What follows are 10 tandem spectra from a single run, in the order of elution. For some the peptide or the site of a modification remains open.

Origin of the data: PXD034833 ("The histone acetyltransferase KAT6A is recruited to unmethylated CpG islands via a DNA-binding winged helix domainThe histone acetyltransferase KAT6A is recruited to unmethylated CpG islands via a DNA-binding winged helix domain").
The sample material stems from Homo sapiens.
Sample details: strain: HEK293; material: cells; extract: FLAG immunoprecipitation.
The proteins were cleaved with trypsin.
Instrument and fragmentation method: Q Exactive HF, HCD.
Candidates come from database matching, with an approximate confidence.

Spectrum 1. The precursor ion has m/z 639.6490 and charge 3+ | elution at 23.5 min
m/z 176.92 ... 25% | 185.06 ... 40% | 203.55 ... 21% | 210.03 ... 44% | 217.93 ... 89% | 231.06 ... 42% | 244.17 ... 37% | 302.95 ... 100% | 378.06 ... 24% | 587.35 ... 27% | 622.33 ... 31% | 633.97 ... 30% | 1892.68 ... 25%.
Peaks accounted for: y2+ +PK at 244.17; y5+ +TKN at 587.35; y11++ at 622.33; b2+ +DD at 231.06; precursor-NH3+++ at 633.97
Sequence: DDSNNKTLAEQNTKNPK (prob. 90%)
Theoretical neutral mass: 1915.9235 Da
Matched intensity: 31%
Residues whose order the peaks leave open: S3-K6, T7-N12, T13-N15, P16-K17

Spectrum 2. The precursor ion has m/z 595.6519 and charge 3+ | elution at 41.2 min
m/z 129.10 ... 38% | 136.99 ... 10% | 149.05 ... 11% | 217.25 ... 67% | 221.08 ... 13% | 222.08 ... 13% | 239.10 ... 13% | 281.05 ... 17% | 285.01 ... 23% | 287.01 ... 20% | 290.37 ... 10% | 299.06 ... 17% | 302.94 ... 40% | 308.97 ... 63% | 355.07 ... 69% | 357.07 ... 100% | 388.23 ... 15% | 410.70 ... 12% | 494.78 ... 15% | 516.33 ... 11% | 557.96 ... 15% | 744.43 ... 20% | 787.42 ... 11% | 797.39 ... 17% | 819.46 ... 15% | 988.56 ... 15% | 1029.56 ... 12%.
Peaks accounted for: y3+ +VNR at 388.23; y4+ +K at 516.33; y6+ +EV at 744.43; y8+ +PF at 988.56; y8++ at 494.78; y14++ at 787.42; b9+ at 797.39
Sequence: GGPAKANSNPFEVKVNR (prob. 90%)
Theoretical neutral mass: 1783.9329 Da
Matched intensity: 15%
Residues whose order the peaks leave open: G1-P3, A4-N9, P10-F11, E12-V13, V15-R17

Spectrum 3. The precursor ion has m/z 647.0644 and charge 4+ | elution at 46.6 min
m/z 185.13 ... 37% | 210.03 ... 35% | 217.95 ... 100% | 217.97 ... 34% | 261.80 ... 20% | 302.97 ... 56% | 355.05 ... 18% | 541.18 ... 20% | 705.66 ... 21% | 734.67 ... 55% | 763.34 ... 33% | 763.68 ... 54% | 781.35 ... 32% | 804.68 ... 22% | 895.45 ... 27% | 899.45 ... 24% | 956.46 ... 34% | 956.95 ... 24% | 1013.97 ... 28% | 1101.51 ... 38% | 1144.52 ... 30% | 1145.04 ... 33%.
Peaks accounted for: y7+ at 781.35; y17++ at 956.46; y18++ +D at 1013.97; y21++ +SSS at 1144.52; y21+++ at 763.34; b2+ +AI at 185.13; y21+++ isotope at 763.68
Sequence: AIISSSDDSSDEDKLKIADEGHPR (prob. 60%) or other (prob. 40%)

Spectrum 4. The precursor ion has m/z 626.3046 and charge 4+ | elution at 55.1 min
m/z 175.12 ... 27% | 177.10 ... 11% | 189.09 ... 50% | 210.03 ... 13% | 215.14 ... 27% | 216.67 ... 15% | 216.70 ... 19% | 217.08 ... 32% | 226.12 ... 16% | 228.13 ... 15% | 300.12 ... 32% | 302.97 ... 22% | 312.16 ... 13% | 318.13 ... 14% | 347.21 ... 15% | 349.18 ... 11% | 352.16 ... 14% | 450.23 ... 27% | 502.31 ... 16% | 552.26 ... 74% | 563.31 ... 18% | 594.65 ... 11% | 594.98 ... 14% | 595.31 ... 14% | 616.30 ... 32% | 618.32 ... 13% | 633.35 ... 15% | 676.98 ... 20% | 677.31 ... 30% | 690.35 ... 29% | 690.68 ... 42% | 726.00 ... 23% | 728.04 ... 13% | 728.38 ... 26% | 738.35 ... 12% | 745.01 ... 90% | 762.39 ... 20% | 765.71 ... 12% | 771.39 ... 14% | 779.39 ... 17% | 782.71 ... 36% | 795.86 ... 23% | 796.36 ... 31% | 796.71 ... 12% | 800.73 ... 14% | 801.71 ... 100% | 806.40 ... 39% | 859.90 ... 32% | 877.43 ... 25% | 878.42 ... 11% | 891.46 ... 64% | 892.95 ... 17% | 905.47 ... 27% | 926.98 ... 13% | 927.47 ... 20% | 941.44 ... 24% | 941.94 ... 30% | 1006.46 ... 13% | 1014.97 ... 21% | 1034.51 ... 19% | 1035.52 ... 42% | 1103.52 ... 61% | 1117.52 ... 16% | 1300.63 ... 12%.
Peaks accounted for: y1+ +R at 175.12; y4+ +AQK at 502.31; y5+ +M at 633.35; y6+ +E at 762.39; y7+ +D at 877.43; y8+ +E at 1006.46; y9+ +P at 1103.52; y9++ at 552.26; y10++ +K at 616.30; y12++ +ED at 738.35; y13++ +D at 795.86; y14++ +K at 859.90; y15++ +Y at 941.44; y16++ +F at 1014.97; y16+++ at 676.98; y17+++ +F at 726.00; y18+++ +G at 745.01; y19+++ +L at 782.71; y20+++ +G at 801.71; internal GLG at 228.13; internal GFF at 352.16; y16+++ isotope at 677.31; y13++ isotope at 796.36; y15++ isotope at 941.94
Sequence: VGLGFFYKDEDKPEDEMAQKR (prob. 99%)
Theoretical neutral mass: 2501.1897 Da
Matched intensity: 48%
Residues whose order the peaks leave open: E10-D11, A18-K20
Likely also present: TSELSEAPQKSLGHEVNELTSSR (4+, m/z 625.56): b2+ at 189.09; b3+ at 318.13; y3+ at 349.18; y4+ at 450.23; y5+ at 563.31; y7+ at 806.40; y8+ at 905.47; y9+ at 1034.51

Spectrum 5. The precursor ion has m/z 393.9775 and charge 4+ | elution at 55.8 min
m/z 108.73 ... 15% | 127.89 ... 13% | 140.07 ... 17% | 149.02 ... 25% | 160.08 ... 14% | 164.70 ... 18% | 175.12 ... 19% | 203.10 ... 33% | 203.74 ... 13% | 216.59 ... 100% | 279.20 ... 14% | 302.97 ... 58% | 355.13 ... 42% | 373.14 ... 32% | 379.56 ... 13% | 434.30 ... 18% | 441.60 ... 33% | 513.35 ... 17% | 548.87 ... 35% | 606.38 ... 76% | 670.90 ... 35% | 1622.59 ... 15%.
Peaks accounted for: y1+ +R at 175.12; y8++ at 513.35; y9++ +A at 548.87; y10++ +D at 606.38; y11++ +E at 670.90
Sequence: MTEDALRLNLLKR (prob. 90%)
Theoretical neutral mass: 1571.8817 Da
Matched intensity: 28%
Residues whose order the peaks leave open: M1-T2, L6-K12

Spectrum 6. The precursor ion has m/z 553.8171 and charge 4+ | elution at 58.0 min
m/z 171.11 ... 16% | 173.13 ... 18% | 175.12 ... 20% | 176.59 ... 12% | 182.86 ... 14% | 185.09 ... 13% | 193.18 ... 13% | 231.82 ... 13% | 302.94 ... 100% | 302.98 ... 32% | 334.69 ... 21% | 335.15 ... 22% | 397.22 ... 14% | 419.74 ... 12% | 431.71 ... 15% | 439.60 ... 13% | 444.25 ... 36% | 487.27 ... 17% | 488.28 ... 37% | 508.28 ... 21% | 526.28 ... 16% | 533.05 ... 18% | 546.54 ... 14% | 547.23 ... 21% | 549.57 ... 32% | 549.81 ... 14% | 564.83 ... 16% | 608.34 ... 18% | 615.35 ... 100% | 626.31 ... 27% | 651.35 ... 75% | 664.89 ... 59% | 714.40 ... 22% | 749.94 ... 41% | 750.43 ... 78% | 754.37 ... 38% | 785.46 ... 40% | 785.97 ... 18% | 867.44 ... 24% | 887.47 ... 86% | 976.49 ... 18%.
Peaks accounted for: y1+ +R at 175.12; y4+ +EIA at 488.28; y5+ +Y at 651.35; y7+ +HV at 887.47; y7++ at 444.25; y8++ +K at 508.28; y9++ +L at 564.83; y10++ +T at 615.35; y11++ +V at 664.89; y13++ +GL at 749.94; y14++ +A at 785.46; b4-H2O+ at 397.22; b6-NH3+ at 626.31; b8-NH3+ at 754.37; precursor-NH3++++ at 549.57; internal VA at 171.11
Sequence: QTGKEVAGLVTLKHVYEIAR (prob. 99%)
Theoretical neutral mass: 2211.2376 Da
Matched intensity: 53%
Residues whose order the peaks leave open: Q1-V6, G8-L9, H14-V15, E17-A19

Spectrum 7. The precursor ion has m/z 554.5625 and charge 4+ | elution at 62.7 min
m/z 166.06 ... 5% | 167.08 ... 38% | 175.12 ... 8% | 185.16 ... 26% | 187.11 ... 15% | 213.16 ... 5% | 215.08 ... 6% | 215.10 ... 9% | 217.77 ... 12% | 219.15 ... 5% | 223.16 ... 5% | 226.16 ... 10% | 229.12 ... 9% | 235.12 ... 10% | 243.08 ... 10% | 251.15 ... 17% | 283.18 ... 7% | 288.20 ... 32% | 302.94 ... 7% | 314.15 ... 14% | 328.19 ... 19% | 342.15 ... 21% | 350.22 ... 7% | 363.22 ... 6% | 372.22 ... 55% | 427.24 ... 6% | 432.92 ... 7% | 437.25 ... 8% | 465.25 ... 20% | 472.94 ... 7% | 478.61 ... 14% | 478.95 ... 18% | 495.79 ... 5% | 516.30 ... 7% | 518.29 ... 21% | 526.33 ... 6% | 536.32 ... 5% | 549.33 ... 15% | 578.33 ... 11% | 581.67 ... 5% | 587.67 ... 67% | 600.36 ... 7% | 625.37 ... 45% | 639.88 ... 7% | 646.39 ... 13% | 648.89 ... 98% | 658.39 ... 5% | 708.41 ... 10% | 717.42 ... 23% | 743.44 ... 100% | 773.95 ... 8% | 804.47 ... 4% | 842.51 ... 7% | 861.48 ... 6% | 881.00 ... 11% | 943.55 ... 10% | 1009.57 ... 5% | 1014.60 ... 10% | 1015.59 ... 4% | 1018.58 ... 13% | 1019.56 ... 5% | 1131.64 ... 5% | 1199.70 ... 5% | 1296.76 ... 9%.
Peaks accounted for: y1+ +R at 175.12; y2+ +I at 288.20; y4+ +TE at 518.29; y5+ +K at 646.39; y6+ +P at 743.44; y6++ at 372.22; y7+ +V at 842.51; y8+ +T at 943.55; y9+ +A at 1014.60; y11+ +GK at 1199.70; y11++ at 600.36; y12+ +P at 1296.76; y12++ at 648.89; y12+++ at 432.92; y13++ +H at 717.42; y13+++ at 478.61; y14++ +L at 773.95; y14+++ at 516.30; y15+++ +V at 549.33; y16++ +D at 881.00; y16+++ at 587.67; y17+++ +I at 625.37; y18+++ +V at 658.39; b2+ +[Gln->pyro-Glu]-QM at 243.08; b3+ +V at 342.15; y6-H2O++ at 363.22; y12-H2O++ at 639.88; y13-H2O++ at 708.41; a2+ at 215.08; a3+ at 314.15; internal VI-CO at 185.16; internal DV-CO at 187.11; internal VI at 213.16; internal DV at 215.10; internal LH-CO at 223.16; internal PK at 226.16; internal ID at 229.12; internal HP at 235.12; internal LH at 251.15; internal PGK at 283.18; internal VID at 328.19; internal VLH at 350.22; internal DVLH at 465.25; y13+++ isotope at 478.95
Sequence: [Gln->pyro-Glu]-QMVIDVLHPGKATVPKTEIR (prob. 99%)
Theoretical neutral mass: 2214.2195 Da
Matched intensity: 84%
Residues whose order the peaks leave open: Q1-M2, G10-K11, T17-E18

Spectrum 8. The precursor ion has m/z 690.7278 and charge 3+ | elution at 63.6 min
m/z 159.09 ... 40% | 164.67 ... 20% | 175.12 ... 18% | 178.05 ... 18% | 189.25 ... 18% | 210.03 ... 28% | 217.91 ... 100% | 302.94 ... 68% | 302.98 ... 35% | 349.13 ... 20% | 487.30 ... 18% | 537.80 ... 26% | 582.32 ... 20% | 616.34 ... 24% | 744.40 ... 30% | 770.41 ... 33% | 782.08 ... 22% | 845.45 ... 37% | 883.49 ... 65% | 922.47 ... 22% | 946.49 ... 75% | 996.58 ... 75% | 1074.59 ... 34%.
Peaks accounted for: y1+ +R at 175.12; y4+ +QLA at 487.30; y5+ +E at 616.34; y6+ +Q at 744.40; y7+ +T at 845.45; y8+ +T at 946.49; y9+ +K at 1074.59; y9++ at 537.80; b7+ at 770.41; b8+ +L at 883.49; b9+ +L at 996.58
Sequence: AATRLQELLKTTQEQLAR (prob. 99%)
Theoretical neutral mass: 2069.1593 Da
Matched intensity: 51%
Residues whose order the peaks leave open: A1-E7, Q15-A17

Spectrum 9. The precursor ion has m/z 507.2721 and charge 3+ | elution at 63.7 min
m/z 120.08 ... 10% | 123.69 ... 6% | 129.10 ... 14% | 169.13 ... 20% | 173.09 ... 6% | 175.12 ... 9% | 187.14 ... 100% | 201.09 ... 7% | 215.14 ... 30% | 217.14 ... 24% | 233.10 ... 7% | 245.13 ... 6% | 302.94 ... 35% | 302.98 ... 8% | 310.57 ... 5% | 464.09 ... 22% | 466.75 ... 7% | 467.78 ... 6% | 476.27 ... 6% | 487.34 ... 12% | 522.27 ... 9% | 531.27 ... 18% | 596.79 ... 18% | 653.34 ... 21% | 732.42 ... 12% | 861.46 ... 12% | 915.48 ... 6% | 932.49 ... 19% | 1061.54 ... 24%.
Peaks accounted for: y1+ +R at 175.12; y4+ +ALK at 487.34; y6+ +NM at 732.42; y7+ +E at 861.46; y8+ +A at 932.49; y8++ at 466.75; y9+ +E at 1061.54; y9++ at 531.27; y10++ +M at 596.79; y11++ +L at 653.34; b2+ +TL at 215.14; y8-NH3+ at 915.48; y9-H2O++ at 522.27; a2+ at 187.14; internal EA-CO at 173.09; internal EA at 201.09; internal LM-CO at 217.14; internal LM at 245.13
Sequence: TLLMEAENMALKR (prob. 99%)
Theoretical neutral mass: 1518.7898 Da
Matched intensity: 71%
Residues whose order the peaks leave open: T1-L2, N8-M9, A10-K12

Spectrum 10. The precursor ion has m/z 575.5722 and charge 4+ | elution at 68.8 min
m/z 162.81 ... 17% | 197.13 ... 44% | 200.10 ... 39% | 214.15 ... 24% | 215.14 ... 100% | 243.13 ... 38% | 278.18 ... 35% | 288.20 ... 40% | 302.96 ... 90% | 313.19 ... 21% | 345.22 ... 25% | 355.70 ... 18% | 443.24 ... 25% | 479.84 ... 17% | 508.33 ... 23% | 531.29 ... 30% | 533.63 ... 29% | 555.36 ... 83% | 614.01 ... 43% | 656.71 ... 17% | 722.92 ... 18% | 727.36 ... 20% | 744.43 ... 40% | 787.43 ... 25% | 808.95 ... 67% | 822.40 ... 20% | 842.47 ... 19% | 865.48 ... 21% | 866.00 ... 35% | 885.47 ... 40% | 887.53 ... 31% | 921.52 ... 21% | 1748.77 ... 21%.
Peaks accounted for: y2+ +IR at 288.20; y3+ +G at 345.22; y5+ +PL at 555.36; y5++ at 278.18; y8+ +FGK at 887.53; y9++ +K at 508.33; y13++ at 744.43; y14++ +E at 808.95; b2+ +EL at 243.13; a2+ at 215.14; internal AQ at 200.10; internal LAQ at 313.19
Sequence: ELAQQIEEETIKFGKPLGIR (prob. 90%)
Theoretical neutral mass: 2298.2583 Da
Matched intensity: 48%
Residues whose order the peaks leave open: E1-L2, A3-I6, E8-I11, F13-K15, P16-L17, I19-R20